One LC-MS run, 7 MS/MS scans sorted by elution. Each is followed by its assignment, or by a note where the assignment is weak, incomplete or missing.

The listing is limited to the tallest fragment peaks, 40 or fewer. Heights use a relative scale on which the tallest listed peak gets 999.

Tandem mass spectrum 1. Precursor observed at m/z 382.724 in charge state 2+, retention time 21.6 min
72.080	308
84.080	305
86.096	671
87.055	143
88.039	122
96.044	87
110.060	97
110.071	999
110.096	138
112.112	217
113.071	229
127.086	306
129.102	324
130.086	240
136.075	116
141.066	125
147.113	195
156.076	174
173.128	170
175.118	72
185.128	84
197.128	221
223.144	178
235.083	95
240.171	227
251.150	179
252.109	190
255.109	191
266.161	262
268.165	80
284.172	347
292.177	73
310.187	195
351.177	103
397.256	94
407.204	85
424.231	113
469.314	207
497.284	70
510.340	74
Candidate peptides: not identified

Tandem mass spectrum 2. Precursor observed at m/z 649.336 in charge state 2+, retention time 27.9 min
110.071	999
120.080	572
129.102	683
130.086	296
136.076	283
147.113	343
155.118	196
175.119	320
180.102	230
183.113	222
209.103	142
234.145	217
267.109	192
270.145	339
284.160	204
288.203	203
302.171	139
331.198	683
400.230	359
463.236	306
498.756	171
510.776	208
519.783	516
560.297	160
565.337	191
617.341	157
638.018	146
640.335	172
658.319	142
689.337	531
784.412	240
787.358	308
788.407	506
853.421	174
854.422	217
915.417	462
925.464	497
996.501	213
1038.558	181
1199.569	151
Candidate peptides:
* STLAHVEAWQR: 0.98
Peaks accounted for:
110.071	999	immonium H
120.080	572	n/a
129.102	683	n/a
130.086	296	n/a
136.076	283	n/a
147.113	343	n/a
155.118	196	n/a
175.119	320	y1
180.102	230	n/a
183.113	222	n/a
209.103	142	n/a
234.145	217	n/a
267.109	192	n/a
270.145	339	n/a
284.160	204	b3-H2O
288.203	203	n/a
302.171	139	b3
331.198	683	n/a
400.230	359	n/a
463.236	306	y7(2+)
498.756	171	y8(2+)
510.776	208	n/a
519.783	516	n/a
560.297	160	y4
565.337	191	n/a
617.341	157	n/a
638.018	146	n/a
640.335	172	prec-H2O(2+)
658.319	142	n/a
689.337	531	y5
784.412	240	n/a
787.358	308	n/a
788.407	506	y6
853.421	174	n/a
854.422	217	n/a
915.417	462	n/a
925.464	497	y7
996.501	213	y8
1038.558	181	n/a
1199.569	151	n/a

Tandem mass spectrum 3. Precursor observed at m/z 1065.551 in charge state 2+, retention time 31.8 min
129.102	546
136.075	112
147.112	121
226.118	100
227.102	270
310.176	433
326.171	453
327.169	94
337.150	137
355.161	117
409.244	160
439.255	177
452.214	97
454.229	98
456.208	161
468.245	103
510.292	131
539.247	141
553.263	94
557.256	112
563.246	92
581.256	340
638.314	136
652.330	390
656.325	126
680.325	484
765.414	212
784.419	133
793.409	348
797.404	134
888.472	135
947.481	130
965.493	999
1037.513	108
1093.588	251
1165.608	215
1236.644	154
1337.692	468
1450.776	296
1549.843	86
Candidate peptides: none found

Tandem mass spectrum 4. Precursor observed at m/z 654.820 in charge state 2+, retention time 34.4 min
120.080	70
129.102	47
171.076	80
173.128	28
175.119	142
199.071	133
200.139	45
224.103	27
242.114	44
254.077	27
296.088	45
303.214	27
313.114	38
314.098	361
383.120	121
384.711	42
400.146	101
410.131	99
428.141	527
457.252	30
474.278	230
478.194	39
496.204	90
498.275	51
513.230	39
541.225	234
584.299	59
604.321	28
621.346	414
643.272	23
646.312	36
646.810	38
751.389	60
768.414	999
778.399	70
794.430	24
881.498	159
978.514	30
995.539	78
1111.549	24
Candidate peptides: no peptide assigned

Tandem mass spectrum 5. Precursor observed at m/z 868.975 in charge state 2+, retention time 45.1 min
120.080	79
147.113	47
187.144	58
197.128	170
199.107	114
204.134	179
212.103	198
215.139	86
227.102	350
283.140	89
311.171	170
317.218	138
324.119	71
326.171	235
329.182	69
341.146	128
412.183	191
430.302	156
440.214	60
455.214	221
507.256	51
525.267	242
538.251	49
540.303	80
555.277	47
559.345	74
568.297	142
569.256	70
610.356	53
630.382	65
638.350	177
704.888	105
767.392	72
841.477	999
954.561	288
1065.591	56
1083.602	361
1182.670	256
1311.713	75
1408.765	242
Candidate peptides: not identified

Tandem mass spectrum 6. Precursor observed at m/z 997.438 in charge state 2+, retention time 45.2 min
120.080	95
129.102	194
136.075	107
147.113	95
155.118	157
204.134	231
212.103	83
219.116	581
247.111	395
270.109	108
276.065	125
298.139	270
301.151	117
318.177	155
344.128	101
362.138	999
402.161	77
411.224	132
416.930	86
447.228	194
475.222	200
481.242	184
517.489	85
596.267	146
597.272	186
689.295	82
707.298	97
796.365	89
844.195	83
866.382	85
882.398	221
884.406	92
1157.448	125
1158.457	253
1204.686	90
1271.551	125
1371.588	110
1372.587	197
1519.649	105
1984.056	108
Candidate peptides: no reliable match

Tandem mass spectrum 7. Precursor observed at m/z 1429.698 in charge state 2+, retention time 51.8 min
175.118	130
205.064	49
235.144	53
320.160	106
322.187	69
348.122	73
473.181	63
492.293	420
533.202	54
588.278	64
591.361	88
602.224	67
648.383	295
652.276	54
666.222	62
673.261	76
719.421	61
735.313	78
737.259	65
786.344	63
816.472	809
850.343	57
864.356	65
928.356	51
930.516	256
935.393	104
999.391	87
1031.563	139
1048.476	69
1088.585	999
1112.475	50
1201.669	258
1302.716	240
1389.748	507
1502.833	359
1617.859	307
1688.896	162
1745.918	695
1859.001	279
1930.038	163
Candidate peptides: unidentified

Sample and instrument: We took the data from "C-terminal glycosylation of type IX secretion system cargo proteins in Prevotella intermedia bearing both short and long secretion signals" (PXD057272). Source species: Prevotella intermedia ATCC 25611 = DSM 20706. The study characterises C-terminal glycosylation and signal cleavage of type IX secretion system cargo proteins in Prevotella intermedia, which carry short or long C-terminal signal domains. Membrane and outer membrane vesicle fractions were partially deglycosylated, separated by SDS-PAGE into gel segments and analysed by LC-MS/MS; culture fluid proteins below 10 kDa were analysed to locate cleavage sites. The sample: strain: ATCC 25611; medium: brain-heart infusion and tryptic soy broth with hemin, vitamin K and cysteine; time: 24 h growth. Protease: trypsin. The instrument was Orbitrap Fusion Lumos.